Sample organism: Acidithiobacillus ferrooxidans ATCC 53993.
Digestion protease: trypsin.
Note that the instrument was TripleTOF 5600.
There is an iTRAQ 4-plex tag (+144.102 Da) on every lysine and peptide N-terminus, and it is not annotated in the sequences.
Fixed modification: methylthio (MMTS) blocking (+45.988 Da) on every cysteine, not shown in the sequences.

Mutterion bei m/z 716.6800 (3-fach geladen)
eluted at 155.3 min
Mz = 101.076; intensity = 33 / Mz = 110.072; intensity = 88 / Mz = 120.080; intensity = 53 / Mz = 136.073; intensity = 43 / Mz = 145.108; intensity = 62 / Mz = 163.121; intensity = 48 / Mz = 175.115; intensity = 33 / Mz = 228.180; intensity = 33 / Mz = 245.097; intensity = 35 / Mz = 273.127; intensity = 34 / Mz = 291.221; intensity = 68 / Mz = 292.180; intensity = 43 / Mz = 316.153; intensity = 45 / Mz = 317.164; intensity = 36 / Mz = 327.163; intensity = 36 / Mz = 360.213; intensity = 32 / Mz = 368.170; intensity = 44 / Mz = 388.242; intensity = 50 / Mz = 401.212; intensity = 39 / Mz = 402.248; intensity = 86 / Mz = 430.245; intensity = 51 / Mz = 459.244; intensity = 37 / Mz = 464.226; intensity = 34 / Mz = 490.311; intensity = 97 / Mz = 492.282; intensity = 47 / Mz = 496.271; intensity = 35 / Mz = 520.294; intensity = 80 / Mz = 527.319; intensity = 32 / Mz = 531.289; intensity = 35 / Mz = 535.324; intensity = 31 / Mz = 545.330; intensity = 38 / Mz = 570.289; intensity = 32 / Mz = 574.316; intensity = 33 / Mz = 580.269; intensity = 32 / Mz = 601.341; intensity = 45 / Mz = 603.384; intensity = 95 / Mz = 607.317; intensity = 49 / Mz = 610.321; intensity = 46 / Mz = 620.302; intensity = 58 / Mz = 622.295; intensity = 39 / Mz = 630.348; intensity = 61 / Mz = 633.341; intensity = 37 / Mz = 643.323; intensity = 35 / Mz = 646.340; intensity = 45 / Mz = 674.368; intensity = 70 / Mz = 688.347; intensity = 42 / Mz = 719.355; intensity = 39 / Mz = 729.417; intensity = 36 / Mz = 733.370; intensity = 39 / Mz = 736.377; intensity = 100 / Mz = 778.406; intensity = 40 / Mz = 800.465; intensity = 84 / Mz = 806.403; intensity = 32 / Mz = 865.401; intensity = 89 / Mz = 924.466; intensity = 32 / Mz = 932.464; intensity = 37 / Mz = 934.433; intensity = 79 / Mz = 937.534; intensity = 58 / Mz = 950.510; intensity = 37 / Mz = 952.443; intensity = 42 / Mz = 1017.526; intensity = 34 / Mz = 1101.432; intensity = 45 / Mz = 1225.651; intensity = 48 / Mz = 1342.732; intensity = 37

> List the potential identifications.
* VFESEESCMEAILAQK (prob. 0.99)

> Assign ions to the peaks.
120.080: immonium F, 145.108: tag ion, 402.248: y2-NH3, 490.311: y3, 520.294: b3, 603.384: y4, 607.317: b4, 736.377: b5, 865.401: b6, 934.433: b7-H2O, 952.443: b7, 1101.432: b8

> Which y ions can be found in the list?
y3 and y4.

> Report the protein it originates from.
Dihydroxy-acid dehydratase (ilvD-1, B7JB12), residues 410 to 425.